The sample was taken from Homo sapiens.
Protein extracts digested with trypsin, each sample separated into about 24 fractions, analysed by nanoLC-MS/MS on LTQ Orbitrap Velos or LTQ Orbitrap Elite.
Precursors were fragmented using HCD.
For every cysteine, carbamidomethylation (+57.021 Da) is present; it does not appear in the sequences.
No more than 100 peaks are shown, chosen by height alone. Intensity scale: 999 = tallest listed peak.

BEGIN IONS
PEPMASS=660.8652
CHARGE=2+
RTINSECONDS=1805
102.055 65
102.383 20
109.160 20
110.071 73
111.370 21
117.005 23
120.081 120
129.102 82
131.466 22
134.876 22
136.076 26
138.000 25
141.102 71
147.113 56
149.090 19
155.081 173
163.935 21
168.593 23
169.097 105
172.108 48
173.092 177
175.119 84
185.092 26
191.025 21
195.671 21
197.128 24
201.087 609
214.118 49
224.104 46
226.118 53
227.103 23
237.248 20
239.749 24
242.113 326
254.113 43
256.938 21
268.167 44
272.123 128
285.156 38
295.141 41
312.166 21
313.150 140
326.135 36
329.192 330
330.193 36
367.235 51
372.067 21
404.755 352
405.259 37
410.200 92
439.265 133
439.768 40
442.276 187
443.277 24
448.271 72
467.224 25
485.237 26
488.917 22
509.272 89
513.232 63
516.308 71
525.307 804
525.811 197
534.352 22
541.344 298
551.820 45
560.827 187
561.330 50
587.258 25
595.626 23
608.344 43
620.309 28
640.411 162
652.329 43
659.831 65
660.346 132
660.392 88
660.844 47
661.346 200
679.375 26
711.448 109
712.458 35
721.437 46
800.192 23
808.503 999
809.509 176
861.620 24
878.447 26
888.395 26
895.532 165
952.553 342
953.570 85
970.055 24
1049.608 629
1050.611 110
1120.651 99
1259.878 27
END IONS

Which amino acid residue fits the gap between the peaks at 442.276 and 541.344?
The observed gap, 99.068, agrees with the residue mass of valine (V), 99.068.

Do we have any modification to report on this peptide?
Yes. What should be reported: carbamylation on the N-terminus.

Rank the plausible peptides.
- [+43.0058]-EVPGSPAVVLPGR | 0.99

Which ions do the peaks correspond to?
mz,ion
808.503,y8
525.307,y11^2+
1049.608,y11
404.755,y8^2+
952.553,y10
329.192,y3
242.113,internal PGS
541.344,y5
525.811,y11^2+ isotope
442.276,y4
809.509,y8 isotope
155.081,internal PG
895.532,y9
640.411,y6
313.150,internal GSPA
439.265,y9-H2O^2+
272.123,b2
1050.611,y11 isotope
711.448,y7
169.097,internal PA
410.200,internal PGSPA
509.272,internal PGSPAV
175.119,y1
448.271,y9^2+
141.102,internal PA-CO
102.055,imm. E
513.232,b5
367.235,internal PAVV
224.104,internal PGS-H2O
268.167,internal PAV
254.113,b2-H2O
439.768,y9-H2O^2+ isotope
405.259,y8^2+ isotope
330.193,y3 isotope
712.458,y7 isotope
185.092,internal SP
485.237,a5
443.277,y4 isotope
197.128,internal VP
312.166,y3-NH3

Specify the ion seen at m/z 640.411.
Ion: y6. m/z: 640.411. Corresponds to the last 6 residues (VVLPGR), charge 1+.

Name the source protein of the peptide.
Protein crumbs homolog 2 (CRB2, Q5IJ48), residues 708 to 720.